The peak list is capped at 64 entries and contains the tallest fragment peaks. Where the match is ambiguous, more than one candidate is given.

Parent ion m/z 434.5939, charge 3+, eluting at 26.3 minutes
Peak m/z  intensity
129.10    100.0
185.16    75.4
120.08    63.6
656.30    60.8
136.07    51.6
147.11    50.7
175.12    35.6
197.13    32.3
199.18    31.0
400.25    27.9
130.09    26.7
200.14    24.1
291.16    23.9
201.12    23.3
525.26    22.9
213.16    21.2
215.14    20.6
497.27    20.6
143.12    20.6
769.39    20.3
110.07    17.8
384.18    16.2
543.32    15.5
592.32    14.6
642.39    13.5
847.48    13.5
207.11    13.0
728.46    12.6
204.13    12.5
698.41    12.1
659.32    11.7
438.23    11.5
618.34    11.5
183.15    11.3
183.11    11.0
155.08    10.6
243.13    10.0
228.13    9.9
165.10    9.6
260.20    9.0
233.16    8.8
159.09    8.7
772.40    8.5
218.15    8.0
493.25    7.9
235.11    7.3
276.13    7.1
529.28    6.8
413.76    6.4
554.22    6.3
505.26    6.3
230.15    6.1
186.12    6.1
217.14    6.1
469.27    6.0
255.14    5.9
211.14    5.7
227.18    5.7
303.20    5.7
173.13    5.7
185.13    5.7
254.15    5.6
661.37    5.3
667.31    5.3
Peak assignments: y1 (147.11), y2 (218.15), y5 (505.26), y6 (618.34), y8 (847.48), b2 (227.18), y1-H2O (129.10), y1-NH3 (130.09), y2-H2O (200.14), y2-NH3 (201.12), a2 (199.18)
Candidates, best first:
  LLEVTKLDATAK	99%
Elemental formula: C58H104N14O19 | Precursor mass error: -0.3 ppm | Bonds covered: 6 of 11 | Order not shown by the fragments: E3-V4, T5-K6, D8-T10
Probably co-isolated: VLMSFSGK (2+, m/z 434.73): y2 (204.13), b2 (213.16), y3 (291.16), y5 (525.26), y6 (656.30), y7 (769.39)

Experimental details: Digest: trypsin. How were the spectra acquired? On Orbitrap Exploris 480, using HCD.